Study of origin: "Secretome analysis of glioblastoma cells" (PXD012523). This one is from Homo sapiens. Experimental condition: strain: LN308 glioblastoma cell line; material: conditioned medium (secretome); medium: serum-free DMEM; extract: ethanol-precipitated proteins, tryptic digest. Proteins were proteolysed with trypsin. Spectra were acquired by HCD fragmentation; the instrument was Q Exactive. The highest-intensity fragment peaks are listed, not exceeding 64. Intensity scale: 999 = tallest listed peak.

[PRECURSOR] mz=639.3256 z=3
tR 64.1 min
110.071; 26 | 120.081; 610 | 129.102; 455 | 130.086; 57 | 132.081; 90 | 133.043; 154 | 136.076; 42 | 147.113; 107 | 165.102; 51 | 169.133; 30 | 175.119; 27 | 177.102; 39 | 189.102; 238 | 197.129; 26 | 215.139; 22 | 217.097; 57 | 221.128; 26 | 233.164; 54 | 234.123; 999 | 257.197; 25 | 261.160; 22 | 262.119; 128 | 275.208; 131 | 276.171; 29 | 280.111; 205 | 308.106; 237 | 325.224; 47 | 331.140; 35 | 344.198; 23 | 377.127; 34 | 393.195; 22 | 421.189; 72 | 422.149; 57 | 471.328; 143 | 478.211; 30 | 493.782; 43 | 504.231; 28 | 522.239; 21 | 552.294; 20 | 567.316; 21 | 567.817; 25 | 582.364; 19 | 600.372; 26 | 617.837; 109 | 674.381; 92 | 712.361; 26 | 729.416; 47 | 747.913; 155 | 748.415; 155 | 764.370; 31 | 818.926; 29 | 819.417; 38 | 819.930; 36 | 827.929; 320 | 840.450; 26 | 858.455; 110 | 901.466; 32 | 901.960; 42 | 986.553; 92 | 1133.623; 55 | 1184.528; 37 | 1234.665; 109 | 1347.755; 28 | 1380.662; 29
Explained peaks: 147.11 -> y1 +K | 275.21 -> y2 +K | 471.33 -> y4 +PV | 600.37 -> y5 +E | 729.42 -> y6 +E | 858.46 -> y7 +E | 986.55 -> y8 +K | 493.78 -> y8(2+) | 1133.62 -> y9 +F | 567.32 -> y9(2+) | 1234.67 -> y10 +T | 617.84 -> y10(2+) | 1347.76 -> y11 +I | 674.38 -> y11(2+) | 747.91 -> y12(2+) +F | 827.93 -> y13(2+) +C[Carbamidomethyl] | 901.47 -> y14(2+) +F | 262.12 -> b2 +[Carbamidomethyl]-GF | 422.15 -> b3 +C[Carbamidomethyl] | 129.10 -> y1-H2O | 130.09 -> y1-NH3 | 257.20 -> y2-H2O | 582.36 -> y5-H2O | 840.45 -> y7-H2O | 818.93 -> y13-H2O(2+) | 819.42 -> y13-NH3(2+) | 234.12 -> a2 | 169.13 -> internal-PV-CO | 197.13 -> internal-PV | 215.14 -> internal-IT | 233.16 -> internal-FI-CO | 261.16 -> internal-FI | 276.17 -> internal-FK | 280.11 -> internal-FC[Carbamidomethyl]-CO | 308.11 -> internal-FC[Carbamidomethyl] | 325.22 -> internal-PVK | 421.19 -> internal-C[Carbamidomethyl]FI | 522.24 -> internal-C[Carbamidomethyl]FIT | 120.08 -> immonium F | 133.04 -> immonium C(cam) | 567.82 -> y9(2+) 13C | 748.42 -> y12(2+) 13C | 901.96 -> y14(2+) 13C
Rank 1: [Carbamidomethyl]-GFC[Carbamidomethyl]FITFKEEEPVKK
Probability correct: 80%
Lower-ranked matches: none found
Observed mass: 1914.955 Da